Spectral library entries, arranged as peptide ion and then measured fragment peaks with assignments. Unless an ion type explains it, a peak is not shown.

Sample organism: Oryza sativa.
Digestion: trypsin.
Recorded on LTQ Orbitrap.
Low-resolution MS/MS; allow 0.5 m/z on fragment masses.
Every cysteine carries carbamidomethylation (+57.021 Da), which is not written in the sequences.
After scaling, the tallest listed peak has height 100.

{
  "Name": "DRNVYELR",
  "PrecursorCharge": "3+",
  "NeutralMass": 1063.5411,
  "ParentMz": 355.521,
  "data": {"417.3": [100, "y3"], "485.3": [80, "b4"], "324.5": [28, "b5^2+"], "580.3": [26, "y4"], "288.2": [24, "y2"], "290.9": [23, "y4^2+"], "136.1": [20, "Y immonium"], "389.1": [15, "b6^2+"], "386.2": [11, "b3"], "243.0": [11, "b4^2+"], "399.3": [10, "y3-H2O"], "175.0": [4, "y1"], "648.3": [4, "b5"]}
}
Est. probability: 0.99